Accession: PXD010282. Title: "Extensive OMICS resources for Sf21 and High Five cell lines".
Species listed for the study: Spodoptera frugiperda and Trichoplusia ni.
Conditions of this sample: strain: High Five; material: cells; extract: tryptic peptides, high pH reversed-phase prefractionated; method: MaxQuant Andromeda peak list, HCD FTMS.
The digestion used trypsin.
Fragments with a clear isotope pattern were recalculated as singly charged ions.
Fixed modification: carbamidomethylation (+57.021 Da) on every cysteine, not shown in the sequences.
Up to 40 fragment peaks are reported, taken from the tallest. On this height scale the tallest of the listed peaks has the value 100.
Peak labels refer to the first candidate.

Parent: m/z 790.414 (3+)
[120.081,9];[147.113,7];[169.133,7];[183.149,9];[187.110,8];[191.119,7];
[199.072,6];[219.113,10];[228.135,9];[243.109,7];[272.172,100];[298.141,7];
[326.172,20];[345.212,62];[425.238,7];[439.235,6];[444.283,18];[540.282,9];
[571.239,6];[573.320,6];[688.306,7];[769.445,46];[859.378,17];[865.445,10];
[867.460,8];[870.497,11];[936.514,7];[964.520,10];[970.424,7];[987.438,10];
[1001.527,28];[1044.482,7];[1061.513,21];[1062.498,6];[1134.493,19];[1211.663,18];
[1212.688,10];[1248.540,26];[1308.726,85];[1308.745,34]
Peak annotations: 147.113 is y1, 345.212 is y3, 444.283 is y4, 573.320 is y5, 769.445 is y7, 870.497 is y8, 1001.527 is y9, 1211.663 is y11, 1308.726 is y12, 187.110 is b2, 1061.513 is b10, 298.141 is b3-H2O, 688.306 is b7-H2O, 1044.482 is b10-NH3, 228.135 is int. LN, 243.109 is int. NQ, 326.172 is int. PVE, 425.238 is int. PVEV, 439.235 is int. PPIM, 540.282 is int. PPIMT
Candidates, best first:
- VSETSTTLNQPPIMTPVEVPTK, probability 90%
Formula: C103H173N25O36S; Calculated monoisotopic mass: 2368.2196 Da; Matched intensity: 55%; Species: Trichoplusia ni; Observed mass: 2368.220 Da; Order taken from the database: V1-S2, E3-Q10, P12-I13, P16-V17, P20-T21